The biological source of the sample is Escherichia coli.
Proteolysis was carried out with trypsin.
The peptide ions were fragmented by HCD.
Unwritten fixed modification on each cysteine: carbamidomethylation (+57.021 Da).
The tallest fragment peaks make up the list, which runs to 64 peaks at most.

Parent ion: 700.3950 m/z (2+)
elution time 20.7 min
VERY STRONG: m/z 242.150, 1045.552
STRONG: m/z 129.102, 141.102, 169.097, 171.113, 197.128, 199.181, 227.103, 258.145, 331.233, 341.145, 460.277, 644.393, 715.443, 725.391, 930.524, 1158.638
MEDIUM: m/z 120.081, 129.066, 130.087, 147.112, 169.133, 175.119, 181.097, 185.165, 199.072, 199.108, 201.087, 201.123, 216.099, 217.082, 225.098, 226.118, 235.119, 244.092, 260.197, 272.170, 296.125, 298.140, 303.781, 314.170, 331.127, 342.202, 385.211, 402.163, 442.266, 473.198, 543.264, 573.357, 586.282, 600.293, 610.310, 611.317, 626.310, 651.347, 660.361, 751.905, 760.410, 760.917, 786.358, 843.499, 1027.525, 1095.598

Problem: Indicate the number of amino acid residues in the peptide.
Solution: Peptide length = 14 residues.

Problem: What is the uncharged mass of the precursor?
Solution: Take the m/z, subtract 1.00728, multiply what remains by 2, and you get 1398.775 Da.

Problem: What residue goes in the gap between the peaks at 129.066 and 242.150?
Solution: The gap amounts to 113.084; the matching residue is leucine or isoleucine (L/I) at residue mass 113.084.

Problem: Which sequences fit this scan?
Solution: GALIDSQAAIEALK
Reliability: 0.99
Other possibilities: none close

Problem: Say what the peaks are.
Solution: 147.112 (y1); 260.197 (y2); 331.233 (y3); 460.277 (y4); 573.357 (y5); 644.393 (y6); 715.443 (y7); 843.499 (y8); 930.524 (y9); 1045.552 (y10); 1158.638 (y11); 129.066 (b2); 242.150 (b3); 129.102 (y1-H2O); 130.087 (y1-NH3); 442.266 (y4-H2O); 201.087 (internal-EA); 216.099 (internal-SQ); 314.170 (internal-AIE); 331.127 (internal-DSQ); 342.202 (internal-LID); 385.211 (internal-AAIE); 402.163 (internal-DSQA)